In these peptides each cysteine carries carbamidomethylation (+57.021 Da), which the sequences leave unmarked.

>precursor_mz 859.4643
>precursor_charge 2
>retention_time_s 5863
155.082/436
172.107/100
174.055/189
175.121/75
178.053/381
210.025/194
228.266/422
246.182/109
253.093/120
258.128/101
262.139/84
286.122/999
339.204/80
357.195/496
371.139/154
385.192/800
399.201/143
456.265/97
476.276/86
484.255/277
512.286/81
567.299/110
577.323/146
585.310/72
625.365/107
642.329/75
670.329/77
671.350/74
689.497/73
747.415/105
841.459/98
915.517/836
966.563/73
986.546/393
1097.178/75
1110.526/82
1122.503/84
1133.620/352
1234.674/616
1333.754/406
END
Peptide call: PGMVVTFAPAGLTTEVK (prob. 99%)
Modified residues: none
Molecular formula: C78H128N18O23S
Calculated mass: 1716.9120 Da
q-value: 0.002
Protein match: Elongation factor 1-alpha (LOC112467853, A0A6J1RIH7)
Neutral mass: 1716.914 Da
Marked peaks: 286.122 (b3), 915.517 (y9), 385.192 (b4), 1234.674 (y12), 357.195 (a4), 155.082 (b2), 1333.754 (y13), 986.546 (y10), 1133.620 (y11), 484.255 (b5), 577.323 (y5), 567.299 (b6-18), 246.182 (y2), 747.415 (y7), 258.128 (a3), 456.265 (a5), 476.276 (y4), 339.204 (PAGL internal), 585.310 (b6)

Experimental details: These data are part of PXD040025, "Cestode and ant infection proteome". In terms of species, the sample is from Temnothorax nylanderi. The digesting enzyme was trypsin. MS2 spectra: HCD, acquired on Q Exactive HF.